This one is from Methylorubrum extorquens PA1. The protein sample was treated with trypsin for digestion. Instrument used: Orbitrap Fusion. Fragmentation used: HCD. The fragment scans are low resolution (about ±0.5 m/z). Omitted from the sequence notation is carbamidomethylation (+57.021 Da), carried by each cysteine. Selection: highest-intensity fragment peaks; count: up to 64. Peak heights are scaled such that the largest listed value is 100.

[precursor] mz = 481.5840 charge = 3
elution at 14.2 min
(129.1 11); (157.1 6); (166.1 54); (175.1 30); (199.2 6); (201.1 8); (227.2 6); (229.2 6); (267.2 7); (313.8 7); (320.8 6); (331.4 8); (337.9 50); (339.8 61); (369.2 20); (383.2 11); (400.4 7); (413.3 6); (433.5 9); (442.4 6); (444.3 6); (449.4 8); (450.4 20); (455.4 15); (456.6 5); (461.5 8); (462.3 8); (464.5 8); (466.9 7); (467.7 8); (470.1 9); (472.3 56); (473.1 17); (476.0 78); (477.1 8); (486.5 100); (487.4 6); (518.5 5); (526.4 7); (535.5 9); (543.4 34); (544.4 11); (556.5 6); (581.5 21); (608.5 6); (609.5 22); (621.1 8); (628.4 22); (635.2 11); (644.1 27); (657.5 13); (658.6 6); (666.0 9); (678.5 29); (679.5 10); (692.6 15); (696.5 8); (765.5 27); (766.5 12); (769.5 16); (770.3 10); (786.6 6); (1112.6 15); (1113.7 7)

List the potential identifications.
1. RAEDAPETIERR (0.99)

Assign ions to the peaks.
175.1: y(1) +R, 331.4: y(2) +R, 166.1: y(2)^2+, 337.9: y(5)^2+ +TIE, 486.5: y(8)^2+ +APE, 608.5: y(10)^2+ +ED, 644.1: y(11)^2+ +A, 472.3: b(4), 543.4: b(5) +A, 320.8: b(6)^2+ +P, 769.5: b(7) +E, 1112.6: b(10) +TIE, 657.5: y(5)-17, 786.6: y(6)-17, 129.1: a(1), 444.3: a(4), 473.1: b(4) M+1, 544.4: b(5) M+1, 658.6: y(5)-17 M+1, 1113.7: b(10) M+1